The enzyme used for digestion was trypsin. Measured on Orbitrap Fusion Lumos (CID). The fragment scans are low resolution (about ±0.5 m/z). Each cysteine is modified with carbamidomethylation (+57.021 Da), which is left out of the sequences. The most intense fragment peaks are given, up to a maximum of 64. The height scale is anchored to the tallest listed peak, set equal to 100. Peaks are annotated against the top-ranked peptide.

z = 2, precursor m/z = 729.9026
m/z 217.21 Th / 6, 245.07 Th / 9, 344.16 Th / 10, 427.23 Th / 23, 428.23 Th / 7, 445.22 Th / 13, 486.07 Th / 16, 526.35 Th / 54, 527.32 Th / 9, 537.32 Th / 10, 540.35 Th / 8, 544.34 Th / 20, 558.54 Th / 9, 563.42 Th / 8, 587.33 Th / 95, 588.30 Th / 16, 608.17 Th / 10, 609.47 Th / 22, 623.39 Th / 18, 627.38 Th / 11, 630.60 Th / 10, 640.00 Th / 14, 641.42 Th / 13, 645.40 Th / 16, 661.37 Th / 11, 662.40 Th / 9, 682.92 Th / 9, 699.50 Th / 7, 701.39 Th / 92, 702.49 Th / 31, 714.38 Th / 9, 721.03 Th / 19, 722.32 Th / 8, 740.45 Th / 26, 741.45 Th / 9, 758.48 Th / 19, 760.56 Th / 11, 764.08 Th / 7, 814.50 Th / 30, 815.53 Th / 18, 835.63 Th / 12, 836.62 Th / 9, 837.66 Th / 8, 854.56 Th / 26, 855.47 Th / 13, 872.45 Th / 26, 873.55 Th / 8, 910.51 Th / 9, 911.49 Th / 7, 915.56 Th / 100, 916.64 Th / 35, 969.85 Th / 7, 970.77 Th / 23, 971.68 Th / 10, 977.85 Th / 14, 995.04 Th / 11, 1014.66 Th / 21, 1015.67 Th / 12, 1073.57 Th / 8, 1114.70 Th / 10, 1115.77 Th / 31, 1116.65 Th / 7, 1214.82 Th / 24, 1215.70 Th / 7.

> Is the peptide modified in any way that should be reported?
No modification to report.

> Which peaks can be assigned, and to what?
- y5, 587.33
- y6 +N, 701.39
- y7 +L, 814.50
- y8 +T, 915.56
- y9 +V, 1014.66
- y10 +T, 1115.77
- y10 2+, 558.54
- y11 +V, 1214.82
- y11 2+, 608.17
- b2 +MI, 245.07
- b3 +V, 344.16
- b4 +T, 445.22
- b5 +V, 544.34
- b6 +T, 645.40
- b7 +L, 758.48
- b8 +N, 872.45
- b4-H2O, 427.23
- b5-H2O, 526.35
- b6-H2O, 627.38
- b7-H2O, 740.45
- b8-H2O, 854.56
- a2, 217.21
- p-H2O 2+, 721.03
- b5-H2O iso1, 527.32
- y5 iso1, 588.30
- y6 iso1, 702.49
- b7-H2O iso1, 741.45
- y7 iso1, 815.53
- b8 iso1, 873.55
- y8 iso1, 916.64
- y9 iso1, 1015.67
- y10 iso1, 1116.65
- y11 iso1, 1215.70

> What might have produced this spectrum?
MIVTVTLNPSIDR
How sure: 0.99

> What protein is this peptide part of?
1-phosphofructokinase (L860_08820, A0A9X5R0Q5), residues 1 to 13 (shared; other genes: 1).

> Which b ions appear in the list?
b2, b3, b4, b5, b6, b7 and b8.